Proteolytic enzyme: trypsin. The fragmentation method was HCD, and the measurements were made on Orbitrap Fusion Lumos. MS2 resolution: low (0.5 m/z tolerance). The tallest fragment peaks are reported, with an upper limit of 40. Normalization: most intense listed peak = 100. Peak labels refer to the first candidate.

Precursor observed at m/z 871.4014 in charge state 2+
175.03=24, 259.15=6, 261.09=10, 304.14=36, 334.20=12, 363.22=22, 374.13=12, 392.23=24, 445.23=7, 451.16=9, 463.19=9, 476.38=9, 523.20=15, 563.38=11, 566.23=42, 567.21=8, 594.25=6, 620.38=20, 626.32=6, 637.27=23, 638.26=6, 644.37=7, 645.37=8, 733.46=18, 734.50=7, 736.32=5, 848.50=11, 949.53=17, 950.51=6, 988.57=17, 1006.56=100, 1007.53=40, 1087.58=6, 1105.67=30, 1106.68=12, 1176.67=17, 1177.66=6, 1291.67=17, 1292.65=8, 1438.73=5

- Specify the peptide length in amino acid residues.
  The peptide has 16 residues.

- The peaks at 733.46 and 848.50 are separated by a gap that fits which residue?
  Measured gap 115.04 versus residue mass 115.03: a match to aspartate (D).

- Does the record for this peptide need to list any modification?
  Yes. What should be reported: carbamylation on the N-terminus.

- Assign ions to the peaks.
  1006.56 y(10) | 566.23 b(4) | 1007.53 y(10) isotope | 304.14 b(2) | 1105.67 y(11) | 175.03 b(1) | 637.27 b(5) | 363.22 y(3) | 620.38 y(6) | 733.46 y(7) | 949.53 y(9) | 1176.67 y(12) | 1291.67 y(13) | 988.57 y(10)-H2O | 1106.68 y(11) isotope | 848.50 y(8) | 563.38 y(5) | 451.16 b(3) | 476.38 y(4) | 1292.65 y(13) isotope | 567.21 b(4) isotope | 734.50 y(7) isotope | 1177.66 y(12) isotope | 638.26 b(5) isotope | 259.15 y(2)-NH3 | 950.51 y(9) isotope | 1087.58 y(11)-H2O | 736.32 b(6)

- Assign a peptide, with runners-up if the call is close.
    (carb)-MEFDAVGTDLGSISEK (good, 90%)